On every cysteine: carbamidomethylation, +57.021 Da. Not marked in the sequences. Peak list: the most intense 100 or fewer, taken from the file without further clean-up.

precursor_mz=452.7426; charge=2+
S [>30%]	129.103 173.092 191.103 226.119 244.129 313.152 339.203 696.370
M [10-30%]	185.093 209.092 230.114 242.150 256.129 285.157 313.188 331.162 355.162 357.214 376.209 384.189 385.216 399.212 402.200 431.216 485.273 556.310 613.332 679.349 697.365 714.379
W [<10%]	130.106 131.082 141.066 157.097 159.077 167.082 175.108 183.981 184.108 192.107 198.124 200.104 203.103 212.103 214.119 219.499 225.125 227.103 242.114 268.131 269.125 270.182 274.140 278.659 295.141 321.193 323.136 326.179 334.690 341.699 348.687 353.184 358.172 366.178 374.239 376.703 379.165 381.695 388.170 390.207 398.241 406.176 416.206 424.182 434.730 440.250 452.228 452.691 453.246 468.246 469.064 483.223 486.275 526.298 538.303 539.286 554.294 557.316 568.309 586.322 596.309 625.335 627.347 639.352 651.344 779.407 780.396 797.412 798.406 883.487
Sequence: DKLQAGTTA 99%
Elemental formula: C37H65N11O15; Precursor error: +5.0 ppm; Share of listed intensity explained: 52%; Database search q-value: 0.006; Protein: Protein purity of essence (LOC113494523, A0A7E5VK81); Location: 1014-1022; Taxon: Trichoplusia ni
Fragment annotation: y2 at 191.103 | b2-H2O at 226.119 | b2 at 244.129 | y2-H2O at 173.092 | b7-H2O at 696.370 | b3-H2O at 339.203 | int LQ at 242.150 | b3 at 357.214 | b4 at 485.273 | b5 at 556.310 | b8-H2O^2 at 399.212 | b6 at 613.332 | int AGT at 230.114 | int TT-H2O at 185.093 | y5-H2O at 402.200 | y4-H2O at 331.162 | b7 at 714.379 | int LQA at 313.188 | b4-NH3 at 468.246 | int AGT-H2O at 212.103 | int TT at 203.103 | int GT-H2O at 141.066 | int TT-CO at 175.108 | b2-NH3 at 227.103 | b8-H2O at 797.412 | int QAGT at 358.172 | b4 13C at 486.275 | b6-NH3 at 596.309 | b7-H2O^2 at 348.687 | b5^2 at 278.659 | y2 13C at 192.107 | y3-H2O at 274.140 | int QA at 200.104 | b5-NH3 at 539.286 | b5-H2O at 538.303 | int GT-CO at 131.082 | b5 13C at 557.316 | int GT at 159.077

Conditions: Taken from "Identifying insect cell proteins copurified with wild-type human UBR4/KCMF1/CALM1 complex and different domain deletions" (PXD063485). The biological material was derived from Trichoplusia ni. Recorded for this sample: strain: High Five cells; material: purified recombinant human UBR4/KCMF1/CALM1 complex with copurified insect proteins; extract: HisTrap affinity and size-exclusion purification. Digest: Asp-N. MS instrument: Orbitrap Exploris 480 | fragmentation: HCD.